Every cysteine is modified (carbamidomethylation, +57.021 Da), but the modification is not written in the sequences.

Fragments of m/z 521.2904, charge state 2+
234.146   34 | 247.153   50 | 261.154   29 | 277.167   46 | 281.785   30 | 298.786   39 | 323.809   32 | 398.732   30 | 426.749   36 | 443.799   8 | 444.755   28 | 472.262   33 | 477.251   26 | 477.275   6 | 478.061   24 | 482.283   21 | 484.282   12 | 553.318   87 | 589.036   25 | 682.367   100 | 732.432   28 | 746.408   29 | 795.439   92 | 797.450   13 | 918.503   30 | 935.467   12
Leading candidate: VFLEAHGIR
Confidence: almost certain
Chemical formula: C48H76N14O12
Precursor mass error: -10.0 ppm
Matched intensity: 39%
Bond coverage: 4 of 8
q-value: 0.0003
Protein: Carboxypeptidase A1 (CPA1, P00730)
Protein positions: 77-85
Measured neutral mass: 1040.566 Da
Order not shown by the fragments: V1-F2, H6-R9
Peak assignments: y4 482.283, y5 553.318, y5 2+ 277.167, y6 682.367, y7 795.439

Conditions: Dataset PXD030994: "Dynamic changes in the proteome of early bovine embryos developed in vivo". Sampled organism(s): Bos taurus. The study follows proteome changes across preimplantation development of bovine embryos produced in vivo in superovulated, inseminated donor cows. Pools of embryos at successive stages (8-12 cell, morula, compact morula, blastocyst in these runs) were compared by label-free spectral counting, with pairwise comparisons between consecutive stages. Experimental condition: strain: Holstein (donor dams); material: pooled embryos; setting: developed in vivo; time: 8-12 cell stage. Cleaved with trypsin. Run on timsTOF Pro.